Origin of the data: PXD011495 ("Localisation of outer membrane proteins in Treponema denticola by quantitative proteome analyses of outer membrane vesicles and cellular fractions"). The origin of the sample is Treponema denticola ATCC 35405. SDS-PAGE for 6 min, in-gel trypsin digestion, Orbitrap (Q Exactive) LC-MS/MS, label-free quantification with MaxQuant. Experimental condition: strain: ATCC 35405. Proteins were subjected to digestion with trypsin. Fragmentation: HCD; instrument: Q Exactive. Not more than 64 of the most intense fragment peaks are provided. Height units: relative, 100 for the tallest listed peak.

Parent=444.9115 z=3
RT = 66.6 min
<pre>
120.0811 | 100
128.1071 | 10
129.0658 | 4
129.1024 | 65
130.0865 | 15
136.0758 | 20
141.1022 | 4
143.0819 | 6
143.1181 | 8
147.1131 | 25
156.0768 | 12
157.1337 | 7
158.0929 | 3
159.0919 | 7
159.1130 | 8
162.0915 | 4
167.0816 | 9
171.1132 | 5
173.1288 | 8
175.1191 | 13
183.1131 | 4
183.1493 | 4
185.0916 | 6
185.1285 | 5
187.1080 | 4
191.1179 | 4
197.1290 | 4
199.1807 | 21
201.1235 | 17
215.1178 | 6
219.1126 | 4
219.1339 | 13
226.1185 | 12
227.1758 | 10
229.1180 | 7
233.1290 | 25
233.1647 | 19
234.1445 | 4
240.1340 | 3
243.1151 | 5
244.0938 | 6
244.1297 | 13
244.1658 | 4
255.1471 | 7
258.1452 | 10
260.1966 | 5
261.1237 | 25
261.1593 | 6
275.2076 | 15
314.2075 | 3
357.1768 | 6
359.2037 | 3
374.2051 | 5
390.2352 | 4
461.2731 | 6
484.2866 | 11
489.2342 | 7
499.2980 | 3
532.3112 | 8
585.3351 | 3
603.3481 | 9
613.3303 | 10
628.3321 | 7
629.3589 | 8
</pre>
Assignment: (ac)-AFLDQLAAADKK [85%]
PTMs: acetylation on the N-terminus; Monoisotopic mass: 1331.7085 Da; Precursor mass error: +3.1 ppm; Matched intensity: 49%; Bonds covered: 9 of 11; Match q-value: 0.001; Source protein: Chaperone protein HtpG (htpG, P61188); Taxon: Treponema denticola; Precursor neutral mass: 1331.713 Da
Interpreted peaks: y1 147.1131; y2 275.2076; y3 390.2352; y4 461.2731; y5 532.3112; y6 603.3481; b2 261.1237; b3 374.2051; b4 489.2342; y1-H2O 129.1024; y1-NH3 130.0865; y3-NH3++ 187.1080; y5-NH3++ 258.1452; y6-H2O 585.3351; b2-H2O 243.1151; a2 233.1290; internal LDQ 357.1768; F immonium 120.0811